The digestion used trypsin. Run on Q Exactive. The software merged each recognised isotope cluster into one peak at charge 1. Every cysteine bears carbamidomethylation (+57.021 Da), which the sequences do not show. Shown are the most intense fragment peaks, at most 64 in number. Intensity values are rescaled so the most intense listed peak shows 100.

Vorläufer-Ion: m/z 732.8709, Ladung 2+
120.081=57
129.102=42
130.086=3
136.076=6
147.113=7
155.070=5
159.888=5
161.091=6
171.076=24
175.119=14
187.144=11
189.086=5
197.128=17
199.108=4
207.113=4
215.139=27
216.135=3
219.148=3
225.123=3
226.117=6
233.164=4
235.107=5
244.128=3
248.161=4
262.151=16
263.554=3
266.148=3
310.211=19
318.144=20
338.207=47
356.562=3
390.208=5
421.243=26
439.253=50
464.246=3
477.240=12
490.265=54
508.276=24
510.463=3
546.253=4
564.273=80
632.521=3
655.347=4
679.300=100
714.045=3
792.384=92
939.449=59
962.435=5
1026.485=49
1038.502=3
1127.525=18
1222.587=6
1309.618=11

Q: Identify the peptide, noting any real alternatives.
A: (-17.03)-QLITSFLDSSQSR
Reliability: confident
Next best: none close

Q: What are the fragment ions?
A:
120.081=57 F immonium
129.102=42 ?
130.086=3 ?
136.076=6 ?
147.113=7 ?
155.070=5 ?
159.888=5 ?
161.091=6 internal TS-CO
171.076=24 internal TS-H2O
175.119=14 y1
187.144=11 internal IT-CO
189.086=5 internal TS
197.128=17 a2
199.108=4 ?
207.113=4 b2-H2O
215.139=27 internal IT
216.135=3 ?
219.148=3 ?
225.123=3 b2
226.117=6 ?
233.164=4 ?
235.107=5 internal SF
244.128=3 ?
248.161=4 ?
262.151=16 y2
263.554=3 ?
266.148=3 ?
310.211=19 a3
318.144=20 ?
338.207=47 b3
356.562=3 ?
390.208=5 y3
421.243=26 b4-H2O
439.253=50 b4
464.246=3 ?
477.240=12 y4
490.265=54 ?
508.276=24 b5-H2O
510.463=3 ?
546.253=4 ?
564.273=80 y5
632.521=3 ?
655.347=4 b6-H2O
679.300=100 y6
714.045=3 ?
792.384=92 y7
939.449=59 y8
962.435=5 ?
1026.485=49 y9
1038.502=3 ?
1127.525=18 y10
1222.587=6 ?
1309.618=11 ?